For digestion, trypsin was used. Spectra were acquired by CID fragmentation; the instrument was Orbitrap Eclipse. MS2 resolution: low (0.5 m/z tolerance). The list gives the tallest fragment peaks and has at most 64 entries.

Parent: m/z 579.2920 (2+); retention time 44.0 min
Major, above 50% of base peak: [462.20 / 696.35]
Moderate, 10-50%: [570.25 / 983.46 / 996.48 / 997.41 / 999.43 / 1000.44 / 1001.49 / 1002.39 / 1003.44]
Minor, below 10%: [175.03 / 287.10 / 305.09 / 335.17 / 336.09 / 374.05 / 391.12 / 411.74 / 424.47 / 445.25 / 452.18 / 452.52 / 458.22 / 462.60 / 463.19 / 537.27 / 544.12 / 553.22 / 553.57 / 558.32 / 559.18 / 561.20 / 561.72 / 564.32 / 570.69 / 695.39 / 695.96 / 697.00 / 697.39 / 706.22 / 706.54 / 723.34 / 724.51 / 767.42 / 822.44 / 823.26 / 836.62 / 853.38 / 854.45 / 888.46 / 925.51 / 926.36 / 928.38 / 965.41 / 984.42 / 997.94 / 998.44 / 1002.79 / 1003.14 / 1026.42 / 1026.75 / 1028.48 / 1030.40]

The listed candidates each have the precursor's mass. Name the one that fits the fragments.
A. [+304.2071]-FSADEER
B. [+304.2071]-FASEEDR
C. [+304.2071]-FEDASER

Candidate C.

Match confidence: 0.99
What each peak is:
mz,ion
175.03,y_1
462.20,y_4
452.18,b_1
696.35,b_3
767.42,b_4
854.45,b_5
983.46,b_6
287.10,y_2-NH3
559.18,y_5-H2O
965.41,b_6-H2O
570.25,parent-H2O++
984.42,b_6 isotope